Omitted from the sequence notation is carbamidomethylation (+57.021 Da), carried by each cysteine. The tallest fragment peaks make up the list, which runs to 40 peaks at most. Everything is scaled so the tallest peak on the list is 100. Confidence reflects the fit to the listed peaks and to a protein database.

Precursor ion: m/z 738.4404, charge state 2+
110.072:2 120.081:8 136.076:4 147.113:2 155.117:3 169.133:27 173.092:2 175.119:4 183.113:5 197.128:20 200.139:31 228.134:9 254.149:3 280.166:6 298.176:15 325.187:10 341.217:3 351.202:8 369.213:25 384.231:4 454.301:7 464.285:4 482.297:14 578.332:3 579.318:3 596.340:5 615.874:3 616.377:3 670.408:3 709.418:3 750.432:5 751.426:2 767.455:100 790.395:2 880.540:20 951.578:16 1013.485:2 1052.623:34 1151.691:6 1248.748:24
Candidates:
1. NLPVTALPPLWVR [0.99]
Chemical formula: C71H114N18O16; Calculated mass: 1474.8660 Da; Precursor mass error: +0.2 ppm; Intensity explained: 88%; Bonds covered: 8 of 12; Neutral mass: 1474.866 Da; Residues the ladder does not order: N1-L2, P9-V12
Ion assignments: 169.13 (internal-PV-CO); 173.09 (internal-TA); 175.12 (y(1)); 197.13 (internal-PV); 200.14 (a(2)); 228.13 (b(2)); 280.17 (internal-PVT-H2O); 298.18 (internal-PVT); 325.19 (b(3)); 369.21 (internal-PVTA); 384.23 (y(6)(2+)); 482.30 (internal-PVTAL); 578.33 (b(6)-H2O); 579.32 (b(6)-NH3); 596.34 (b(6)); 615.87 (y(11)-H2O(2+)); 616.38 (y(11)-H2O(2+) iso1); 670.41 (y(5)); 709.42 (b(7)); 750.43 (y(6)-NH3); 767.46 (y(6)); 880.54 (y(7)); 951.58 (y(8)); 1052.62 (y(9)); 1151.69 (y(10)); 1248.75 (y(11))

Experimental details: The analysed material came from Homo sapiens. Conditions of this sample: run type: fraction series; strain: Hep3B; material: cells; health: hepatocellular carcinoma; method: Q Exactive, data-dependent LC-MS/MS; fraction: fraction 20. Precursors were fragmented using HCD.